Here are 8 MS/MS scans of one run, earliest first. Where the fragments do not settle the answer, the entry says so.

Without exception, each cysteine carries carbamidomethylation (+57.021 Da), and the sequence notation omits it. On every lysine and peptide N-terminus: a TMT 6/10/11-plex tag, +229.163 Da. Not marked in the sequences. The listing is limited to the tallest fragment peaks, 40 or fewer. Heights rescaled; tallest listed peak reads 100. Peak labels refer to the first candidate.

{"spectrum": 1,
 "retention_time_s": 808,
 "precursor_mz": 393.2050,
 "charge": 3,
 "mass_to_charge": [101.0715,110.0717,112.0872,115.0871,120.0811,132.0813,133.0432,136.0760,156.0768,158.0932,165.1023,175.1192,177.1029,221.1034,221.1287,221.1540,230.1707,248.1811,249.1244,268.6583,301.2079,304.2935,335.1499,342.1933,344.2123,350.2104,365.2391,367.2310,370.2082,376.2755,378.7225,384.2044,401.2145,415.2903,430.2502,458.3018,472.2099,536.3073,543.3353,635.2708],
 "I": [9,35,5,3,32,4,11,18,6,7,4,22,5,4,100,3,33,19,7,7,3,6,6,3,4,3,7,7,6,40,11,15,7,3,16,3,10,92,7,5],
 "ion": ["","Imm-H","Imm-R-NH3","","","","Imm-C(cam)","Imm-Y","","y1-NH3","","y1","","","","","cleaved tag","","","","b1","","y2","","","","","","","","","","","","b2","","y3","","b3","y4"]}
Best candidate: AEIYHCR (prob. 99%)
Modifications: only the fixed ones; Chemical formula: C48[13C]4H81N14[15N]O14S; Cleavages seen: 6 of 6

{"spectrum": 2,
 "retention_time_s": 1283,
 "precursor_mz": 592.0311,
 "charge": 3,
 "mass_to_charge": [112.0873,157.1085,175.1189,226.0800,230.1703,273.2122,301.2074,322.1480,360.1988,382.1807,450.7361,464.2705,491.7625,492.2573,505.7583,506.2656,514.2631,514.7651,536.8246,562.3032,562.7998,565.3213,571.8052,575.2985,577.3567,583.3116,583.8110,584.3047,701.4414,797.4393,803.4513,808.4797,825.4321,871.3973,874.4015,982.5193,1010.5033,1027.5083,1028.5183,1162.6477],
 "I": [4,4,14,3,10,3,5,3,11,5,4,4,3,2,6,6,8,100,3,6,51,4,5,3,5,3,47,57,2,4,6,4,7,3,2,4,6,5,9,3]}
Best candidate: not identified

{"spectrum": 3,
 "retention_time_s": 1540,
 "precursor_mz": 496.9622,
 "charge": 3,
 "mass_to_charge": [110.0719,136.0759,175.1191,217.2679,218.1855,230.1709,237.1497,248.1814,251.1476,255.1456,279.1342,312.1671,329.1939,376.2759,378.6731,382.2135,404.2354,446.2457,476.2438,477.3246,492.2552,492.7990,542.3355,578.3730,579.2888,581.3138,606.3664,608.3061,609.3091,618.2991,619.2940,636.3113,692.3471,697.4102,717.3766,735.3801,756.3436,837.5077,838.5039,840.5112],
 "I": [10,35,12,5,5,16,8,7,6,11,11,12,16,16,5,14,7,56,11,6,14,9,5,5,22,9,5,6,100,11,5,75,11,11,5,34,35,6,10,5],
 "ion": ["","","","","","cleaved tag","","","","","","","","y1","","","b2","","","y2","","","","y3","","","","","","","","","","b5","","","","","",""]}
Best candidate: SSPPVVDTTK (prob. 85%)
Modifications: only the fixed ones; Chemical formula: C60[13C]8H115N13[15N]2O21; Cleavages seen: 5 of 9

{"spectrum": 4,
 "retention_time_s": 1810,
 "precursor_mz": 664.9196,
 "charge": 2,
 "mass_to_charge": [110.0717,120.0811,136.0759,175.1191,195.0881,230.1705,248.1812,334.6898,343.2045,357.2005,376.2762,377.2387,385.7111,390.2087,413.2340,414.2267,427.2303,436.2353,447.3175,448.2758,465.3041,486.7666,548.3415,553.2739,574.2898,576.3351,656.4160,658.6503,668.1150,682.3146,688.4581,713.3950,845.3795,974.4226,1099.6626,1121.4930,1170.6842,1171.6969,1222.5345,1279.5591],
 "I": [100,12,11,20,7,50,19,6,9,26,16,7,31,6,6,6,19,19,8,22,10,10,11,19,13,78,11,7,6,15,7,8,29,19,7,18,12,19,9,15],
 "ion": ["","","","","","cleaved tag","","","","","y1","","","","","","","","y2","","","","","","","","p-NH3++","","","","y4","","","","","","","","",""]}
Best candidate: PTNVQLAK (prob. 65%)

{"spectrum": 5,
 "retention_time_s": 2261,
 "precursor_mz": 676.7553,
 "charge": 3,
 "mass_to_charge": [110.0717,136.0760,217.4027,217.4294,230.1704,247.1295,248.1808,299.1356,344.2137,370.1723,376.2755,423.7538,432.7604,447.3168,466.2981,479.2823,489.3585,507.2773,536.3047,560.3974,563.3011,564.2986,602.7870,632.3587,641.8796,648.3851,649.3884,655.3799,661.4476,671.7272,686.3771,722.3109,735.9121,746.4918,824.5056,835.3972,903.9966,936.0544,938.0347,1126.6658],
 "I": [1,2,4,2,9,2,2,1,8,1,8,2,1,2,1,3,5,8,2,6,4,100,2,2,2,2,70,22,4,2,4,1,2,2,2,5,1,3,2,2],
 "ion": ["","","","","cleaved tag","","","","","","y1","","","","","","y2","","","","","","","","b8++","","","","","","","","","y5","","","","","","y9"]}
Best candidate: FAPKPPADSAVIK (prob. 70%)

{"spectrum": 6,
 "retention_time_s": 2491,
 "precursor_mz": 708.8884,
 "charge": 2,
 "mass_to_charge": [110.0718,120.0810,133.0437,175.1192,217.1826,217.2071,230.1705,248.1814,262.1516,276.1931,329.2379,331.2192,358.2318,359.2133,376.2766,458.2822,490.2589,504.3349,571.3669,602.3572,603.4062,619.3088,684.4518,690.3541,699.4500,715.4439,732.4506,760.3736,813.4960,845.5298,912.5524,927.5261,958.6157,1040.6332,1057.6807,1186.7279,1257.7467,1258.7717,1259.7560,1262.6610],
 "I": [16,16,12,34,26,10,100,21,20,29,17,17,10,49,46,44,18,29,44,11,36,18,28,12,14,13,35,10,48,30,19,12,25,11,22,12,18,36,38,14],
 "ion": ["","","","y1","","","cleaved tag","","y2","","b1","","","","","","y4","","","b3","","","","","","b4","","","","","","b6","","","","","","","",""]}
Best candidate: VAW[+15.9949]IPDVESR (prob. 40%)

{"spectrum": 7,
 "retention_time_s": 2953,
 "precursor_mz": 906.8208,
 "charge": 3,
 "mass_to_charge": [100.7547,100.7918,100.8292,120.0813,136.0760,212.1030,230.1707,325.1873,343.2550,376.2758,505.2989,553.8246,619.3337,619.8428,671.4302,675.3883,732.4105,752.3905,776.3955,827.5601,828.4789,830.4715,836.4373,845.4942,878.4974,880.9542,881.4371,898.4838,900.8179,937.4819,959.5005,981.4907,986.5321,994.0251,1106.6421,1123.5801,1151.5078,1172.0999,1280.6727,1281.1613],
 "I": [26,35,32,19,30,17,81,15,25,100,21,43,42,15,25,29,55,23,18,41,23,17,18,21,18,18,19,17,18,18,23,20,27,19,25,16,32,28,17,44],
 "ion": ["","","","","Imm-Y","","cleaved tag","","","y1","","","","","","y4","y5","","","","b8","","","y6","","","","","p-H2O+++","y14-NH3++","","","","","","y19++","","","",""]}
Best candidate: GSVAGGAVYLVYDQELLGPSDK + a sodium ion in place of a proton (+21.982 Da) (site open) (prob. 40%)

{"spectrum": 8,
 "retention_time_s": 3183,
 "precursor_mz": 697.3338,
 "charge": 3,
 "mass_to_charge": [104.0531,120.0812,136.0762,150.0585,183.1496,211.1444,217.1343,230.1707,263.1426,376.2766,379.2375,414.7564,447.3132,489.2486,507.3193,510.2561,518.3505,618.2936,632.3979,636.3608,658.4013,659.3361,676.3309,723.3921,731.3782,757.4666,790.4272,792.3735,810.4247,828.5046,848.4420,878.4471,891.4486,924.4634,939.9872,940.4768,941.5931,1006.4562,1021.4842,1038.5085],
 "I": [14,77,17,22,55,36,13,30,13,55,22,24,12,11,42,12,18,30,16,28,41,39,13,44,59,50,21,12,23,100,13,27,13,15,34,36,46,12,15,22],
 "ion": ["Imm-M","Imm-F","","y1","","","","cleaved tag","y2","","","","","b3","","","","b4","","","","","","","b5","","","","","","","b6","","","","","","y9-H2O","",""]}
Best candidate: GSDELFSTCVSNGPFIM (prob. 90%)
Modifications: only the fixed ones; Chemical formula: C88[13C]4H141N20[15N]O30S2; Cleavages seen: 6 of 16

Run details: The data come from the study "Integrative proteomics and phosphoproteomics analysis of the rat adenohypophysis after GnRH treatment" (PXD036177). The sample was prepared from Rattus norvegicus. Recorded for this sample: material: adenohypophysis; multiplexed conditions: negative control and GnRH (gonadorelin) treated. The digest was prepared with trypsin. Fragmentation: HCD; instrument: Q Exactive HF.